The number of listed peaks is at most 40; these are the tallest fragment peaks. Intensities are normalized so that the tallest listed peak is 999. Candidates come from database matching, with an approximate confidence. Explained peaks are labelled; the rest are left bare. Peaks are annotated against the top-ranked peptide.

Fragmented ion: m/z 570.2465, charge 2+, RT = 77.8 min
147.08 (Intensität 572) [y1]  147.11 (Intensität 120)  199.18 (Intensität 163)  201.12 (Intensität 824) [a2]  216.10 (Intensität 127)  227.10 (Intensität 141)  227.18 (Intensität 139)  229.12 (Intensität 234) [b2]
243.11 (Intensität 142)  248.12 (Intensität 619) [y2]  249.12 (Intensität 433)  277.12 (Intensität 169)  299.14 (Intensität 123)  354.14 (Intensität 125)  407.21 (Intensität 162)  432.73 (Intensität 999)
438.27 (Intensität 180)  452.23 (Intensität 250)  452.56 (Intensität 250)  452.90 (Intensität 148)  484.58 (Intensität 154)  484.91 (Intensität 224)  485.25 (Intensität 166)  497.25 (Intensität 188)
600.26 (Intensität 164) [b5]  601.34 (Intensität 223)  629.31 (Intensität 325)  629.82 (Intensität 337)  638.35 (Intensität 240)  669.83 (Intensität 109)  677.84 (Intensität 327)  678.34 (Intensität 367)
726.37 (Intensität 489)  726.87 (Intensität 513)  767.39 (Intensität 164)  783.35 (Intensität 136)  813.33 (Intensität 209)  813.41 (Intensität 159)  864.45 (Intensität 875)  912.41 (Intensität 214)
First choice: DIENQYETQ
Assignment confidence: 98%
Modified residues: none
Theoretical neutral mass: 1138.4778 Da
Precursor mass error: +0.5 ppm
Explained intensity: 21%
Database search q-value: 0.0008
Protein: Keratin, type I cytoskeletal 9 (KRT9, P35527)
Protein's organism: Homo sapiens
Observed mass: 1138.478 Da
Residues the ladder does not order: D1-I2, E3-Q5, Y6-E7

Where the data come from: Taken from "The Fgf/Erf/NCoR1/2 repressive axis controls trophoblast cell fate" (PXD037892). Source species: Mus musculus. Conditions of this sample: strain: TSGFP trophoblast stem cell line; material: trophoblast stem cells; genotype: Tbl1x-3xFlag overexpression; treatment: PD0325901; dose: 3 µM; extract: anti-FLAG co-immunoprecipitation of nuclear extract, on-bead digest; method: Orbitrap Fusion Lumos. Digestion was done with trypsin. Peptide fragmentation: HCD.